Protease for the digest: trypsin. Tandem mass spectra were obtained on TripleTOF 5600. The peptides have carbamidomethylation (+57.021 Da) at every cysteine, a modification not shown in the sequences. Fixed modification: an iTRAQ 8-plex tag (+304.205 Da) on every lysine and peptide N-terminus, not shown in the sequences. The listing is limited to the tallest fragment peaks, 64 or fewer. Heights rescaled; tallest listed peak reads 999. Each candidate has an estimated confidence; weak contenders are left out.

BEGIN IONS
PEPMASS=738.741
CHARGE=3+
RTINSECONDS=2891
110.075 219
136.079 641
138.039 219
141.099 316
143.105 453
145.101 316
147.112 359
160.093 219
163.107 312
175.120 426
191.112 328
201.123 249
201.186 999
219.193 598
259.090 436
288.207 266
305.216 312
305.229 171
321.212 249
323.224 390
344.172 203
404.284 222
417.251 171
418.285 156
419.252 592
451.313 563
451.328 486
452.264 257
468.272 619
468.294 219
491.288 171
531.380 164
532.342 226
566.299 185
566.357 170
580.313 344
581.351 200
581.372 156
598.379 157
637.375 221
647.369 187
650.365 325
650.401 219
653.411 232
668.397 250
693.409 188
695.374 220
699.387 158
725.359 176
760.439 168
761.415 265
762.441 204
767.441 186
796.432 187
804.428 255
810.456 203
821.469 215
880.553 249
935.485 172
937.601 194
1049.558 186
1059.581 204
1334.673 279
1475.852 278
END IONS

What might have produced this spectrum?
YLSVLGVENNQLYELR
P(correct): 99%
Next best: none in contention

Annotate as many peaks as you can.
{"Y immonium": 136.079, "y1": 175.120, "y2": 288.207, "cleaved tag": 305.216, "y3": 417.251, "b1": 468.272, "y4": 580.313, "b2": 581.351, "b3": 668.397, "y5": 693.409, "y6-17": 804.428, "y6": 821.469, "b5": 880.553, "y7": 935.485, "y8": 1049.558, "y11": 1334.673}

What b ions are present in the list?
b1, b2, b3 and b5.

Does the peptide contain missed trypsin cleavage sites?
The peptide contains none.

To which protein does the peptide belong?
PsbP C-terminal domain-containing protein (Ahy_B06g080916, A0A444YJJ3), residues 204 to 219 (other genes whose proteins hold it: 1).

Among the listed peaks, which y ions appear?
y1, y2, y3, y4, y5, y6, y7, y8 and y11.